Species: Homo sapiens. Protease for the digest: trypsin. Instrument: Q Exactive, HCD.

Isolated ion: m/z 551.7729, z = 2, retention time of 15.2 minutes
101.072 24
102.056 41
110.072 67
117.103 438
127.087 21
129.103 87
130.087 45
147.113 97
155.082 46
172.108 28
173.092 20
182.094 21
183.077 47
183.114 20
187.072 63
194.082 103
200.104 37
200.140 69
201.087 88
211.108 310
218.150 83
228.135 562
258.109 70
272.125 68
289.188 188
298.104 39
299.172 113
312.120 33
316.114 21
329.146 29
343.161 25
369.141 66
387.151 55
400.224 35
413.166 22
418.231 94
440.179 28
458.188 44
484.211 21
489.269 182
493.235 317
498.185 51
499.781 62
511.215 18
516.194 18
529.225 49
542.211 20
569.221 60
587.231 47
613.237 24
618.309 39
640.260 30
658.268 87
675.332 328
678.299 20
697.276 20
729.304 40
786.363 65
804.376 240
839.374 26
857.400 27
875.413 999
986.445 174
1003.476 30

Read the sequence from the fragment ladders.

The 2+ precursor at m/z 551.7729 corresponds to a neutral mass of 1101.531 Da.

Stepping through the y ions from the C-terminus, beginning from water plus a proton (19.018):
y1 147.113: +128.095 = K
y2 218.150: +71.037 = A
y3 289.188: +71.038 = A
y4 418.231: +129.043 = E
y5 489.269: +71.038 = A
y6 618.309: +129.040 = E
y7 675.332: +57.023 = G
y8 804.376: +129.044 = E
y9 875.413: +71.037 = A
y10 1003.476: +128.063 = Q
From the last y ion up to MH+: 99.06 = V

Reading the b ions from the N-terminus, with a proton (1.007) as the start:
b2 228.135: +227.128 = a gap (could be A + R, or L/I + N, or Q + V, in either order)
b3 299.172: +71.037 = A

Answer: the peptide is VQAEGEAEAAK, with calculated mass 1101.530 Da.

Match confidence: confident, 99%
Fragment ions:
ion	m/z
imm. Q	101.072
imm. E	102.056
y1-H2O	129.103
y1-NH3	130.087
y1	147.113
internal QA-CO	172.108
internal AE-CO	173.092
internal AE-H2O	183.077
internal EG	187.072
internal QA	200.104
a2	200.140
internal AE	201.087
b2-NH3	211.108
y2	218.150
b2	228.135
internal AEG	258.109
internal AEA	272.125
y3	289.188
internal EGE-H2O	298.104
b3	299.172
internal EGE	316.114
internal QAE	329.146
internal AEAA	343.161
internal AEGE	387.151
y4-H2O	400.224
y4	418.231
y5	489.269
y10-H2O++	493.235
y6	618.309
y7	675.332
y8-H2O	786.363
y8	804.376
y9-H2O	857.400
y9	875.413
y10-NH3	986.445
y10	1003.476